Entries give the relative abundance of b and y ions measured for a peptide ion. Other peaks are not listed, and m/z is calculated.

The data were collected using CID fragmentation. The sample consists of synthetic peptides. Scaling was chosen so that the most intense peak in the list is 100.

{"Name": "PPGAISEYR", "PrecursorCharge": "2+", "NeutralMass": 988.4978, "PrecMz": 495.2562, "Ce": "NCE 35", "msms": [[175.1190,2,"y1"],[195.1128,2,"b2"],[252.1343,1,"b3"],[323.1714,4,"b4"],[334.1741,1,"y5 2+"],[338.1823,83,"y2"],[398.2034,1,"y7 2+"],[436.2554,7,"b5"],[446.7298,100,"y8 2+"],[467.2249,4,"y3"],[523.2875,1,"b6"],[554.2569,15,"y4"],[652.3301,56,"b7"],[667.3409,10,"y5"],[738.3781,6,"y6"],[795.3995,22,"y7"],[815.3934,3,"b8"],[892.4523,31,"y8"]]}

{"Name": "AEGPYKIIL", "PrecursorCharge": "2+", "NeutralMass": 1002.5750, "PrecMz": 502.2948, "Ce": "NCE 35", "msms": [[201.0870,12,"b2"],[245.1860,14,"y2"],[258.1085,3,"b3"],[325.2178,1,"y5 2+"],[355.1612,3,"b4"],[358.2700,1,"y3"],[373.7442,2,"y6 2+"],[402.2549,24,"y7 2+"],[436.7475,96,"b8 2+"],[466.7762,2,"y8 2+"],[486.3650,3,"y4"],[518.2245,3,"b5"],[646.3195,5,"b6"],[649.4283,1,"y5"],[746.4811,7,"y6"],[759.4036,50,"b7"],[803.5026,40,"y7"],[872.4876,100,"b8"],[932.5452,1,"y8"]]}

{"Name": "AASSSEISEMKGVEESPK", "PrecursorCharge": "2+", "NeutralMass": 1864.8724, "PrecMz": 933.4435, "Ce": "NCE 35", "msms": [[331.1976,15,"y3"],[404.1776,1,"b5"],[460.2402,13,"y4"],[533.2202,7,"b6"],[561.2608,28,"b11 2+"],[567.2790,5,"y10 2+"],[589.2828,26,"y5"],[639.3057,3,"b13 2+"],[646.3043,12,"b7"],[667.3370,8,"y12 2+"],[688.3512,11,"y6"],[703.8270,4,"b14 2+"],[731.8583,14,"y13 2+"],[733.3363,26,"b8"],[745.3727,79,"y7"],[768.3483,4,"b15 2+"],[775.3743,41,"y14 2+"],[811.8643,9,"b16 2+"],[818.8904,24,"y15 2+"],[860.3907,10,"b17 2+"],[862.3788,53,"b9"],[862.4064,53,"y16 2+"],[873.4677,40,"y8"],[993.4194,8,"b10"],[1004.5081,42,"y9"],[1121.5143,5,"b11"],[1133.5507,24,"y10"],[1178.5358,6,"b12"],[1220.5828,100,"y11"],[1277.6042,19,"b13"],[1333.6667,31,"y12"],[1406.6467,13,"b14"],[1462.7094,10,"y13"],[1535.6893,15,"b15"],[1549.7415,5,"y14"],[1622.7214,16,"b16"],[1636.7734,2,"y15"],[1719.7742,2,"b17"]]}

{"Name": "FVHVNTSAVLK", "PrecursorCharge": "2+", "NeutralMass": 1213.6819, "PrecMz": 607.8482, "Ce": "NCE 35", "msms": [[247.1441,1,"b2"],[259.1708,1,"y5 2+"],[260.1969,2,"y2"],[359.2653,1,"y3"],[384.2030,15,"b3"],[393.2007,1,"b7 2+"],[416.2504,1,"y8 2+"],[428.7192,1,"b8 2+"],[430.3024,1,"y4"],[478.2534,1,"b9 2+"],[483.2714,7,"b4"],[484.7798,100,"y9 2+"],[517.3344,2,"y5"],[534.3140,4,"y10 2+"],[534.7955,4,"b10 2+"],[597.3143,2,"b5"],[618.3821,2,"y6"],[698.3621,1,"b6"],[732.4250,23,"y7"],[785.3940,1,"b7"],[831.4935,23,"y8"],[856.4312,2,"b8"],[955.4996,6,"b9"],[968.5524,9,"y9"],[1067.6207,1,"y10"],[1068.5836,5,"b10"]]}